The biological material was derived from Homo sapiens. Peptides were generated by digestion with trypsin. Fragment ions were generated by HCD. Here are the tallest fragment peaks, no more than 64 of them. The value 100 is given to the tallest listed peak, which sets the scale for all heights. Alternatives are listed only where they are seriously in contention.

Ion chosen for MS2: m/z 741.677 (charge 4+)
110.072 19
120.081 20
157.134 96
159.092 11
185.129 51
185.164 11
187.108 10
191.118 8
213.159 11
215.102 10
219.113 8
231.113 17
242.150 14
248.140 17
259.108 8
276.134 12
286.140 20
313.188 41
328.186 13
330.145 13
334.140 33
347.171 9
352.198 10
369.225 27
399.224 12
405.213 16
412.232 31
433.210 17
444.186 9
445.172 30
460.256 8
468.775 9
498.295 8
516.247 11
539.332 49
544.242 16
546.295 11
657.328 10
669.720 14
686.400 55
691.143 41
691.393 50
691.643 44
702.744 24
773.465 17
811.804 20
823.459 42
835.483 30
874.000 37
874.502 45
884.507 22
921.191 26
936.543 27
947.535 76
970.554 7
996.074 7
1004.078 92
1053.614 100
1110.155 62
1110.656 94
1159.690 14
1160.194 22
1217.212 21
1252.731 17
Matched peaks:
- y3 +PPR, 369.225
- y5 +GL, 539.332
- y6 +F, 686.400
- y7 +H, 823.459
- y7²⁺, 412.232
- y8 +L, 936.543
- y8²⁺, 468.775
- y15²⁺, 874.000
- y16²⁺ +F, 947.535
- y17²⁺ +L, 1004.078
- y17³⁺, 669.720
- y18²⁺ +V, 1053.614
- y18³⁺, 702.744
- y19²⁺ +I, 1110.155
- y20²⁺ +V, 1159.690
- y20³⁺, 773.465
- y21²⁺ +D, 1217.212
- y21³⁺, 811.804
- y22²⁺ +A, 1252.731
- y22³⁺, 835.483
- y23³⁺ +F, 884.507
- b2 +AL, 185.129
- b3 +Q, 313.188
- b4 +F, 460.256
- y3-NH3, 352.198
- a2, 157.134
- VI-CO internal, 185.164
- DV-CO internal, 187.108
- FA-CO internal, 191.118
- VI internal, 213.159
- DV internal, 215.102
- FA internal, 219.113
- LQ internal, 242.150
- QF-CO internal, 248.140
- QF internal, 276.134
- ADV internal, 286.140
- DVI internal, 328.186
- FAD internal, 334.140
- QFA internal, 347.171
- ADVI internal, 399.224
- FADV internal, 433.210
- Imm-H, 110.072
- Imm-F, 120.081
- Imm-W, 159.092
- y15²⁺+i, 874.502
- y19²⁺+i, 1110.656
- y20²⁺+i, 1160.194
Best hit: ALQFADVIVLFGARLNWILHFGLPPR (0.99)
Modifications: none
Chemical formula: C144H219N37O31
Matched intensity: 81%
Bonds covered: 15 of 25
Protein: 2-hydroxyacyl-CoA lyase 1 (HACL1, Q9UJ83)
Residues: 269-294
Taxon: Homo sapiens
Stretches of unproven order: A1-L2, G12-I18, G22-L23, P24-R26